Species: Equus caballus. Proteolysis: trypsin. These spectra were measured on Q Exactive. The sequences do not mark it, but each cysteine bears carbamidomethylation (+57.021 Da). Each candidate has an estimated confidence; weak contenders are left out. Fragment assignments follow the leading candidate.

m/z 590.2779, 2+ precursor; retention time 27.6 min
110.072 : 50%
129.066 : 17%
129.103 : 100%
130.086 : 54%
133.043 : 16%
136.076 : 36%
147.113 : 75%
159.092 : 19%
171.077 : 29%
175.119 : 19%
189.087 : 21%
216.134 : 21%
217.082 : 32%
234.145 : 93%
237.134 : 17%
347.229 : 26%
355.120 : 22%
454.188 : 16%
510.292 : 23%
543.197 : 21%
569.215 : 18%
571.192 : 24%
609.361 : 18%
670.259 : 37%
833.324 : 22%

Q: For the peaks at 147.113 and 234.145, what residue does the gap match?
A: Observed 87.032, residue mass 87.032, matched to serine (S).

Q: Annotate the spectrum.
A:
* 110.072 = imm(H)
* 129.103 = y1-H2O
* 130.086 = y1-NH3
* 133.043 = imm(C(cam))
* 136.076 = imm(Y)
* 147.113 = y1
* 189.087 = a2
* 216.134 = y2-H2O
* 217.082 = b2
* 234.145 = y2
* 237.134 = internal HV
* 347.229 = y3
* 355.120 = internal GCH
* 454.188 = internal GCHV
* 510.292 = y4
* 543.197 = a5
* 571.192 = b5
* 609.361 = y5
* 670.259 = b6
* 833.324 = b7

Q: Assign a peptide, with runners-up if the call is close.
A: {"TDGCHVYLSK": "99%"}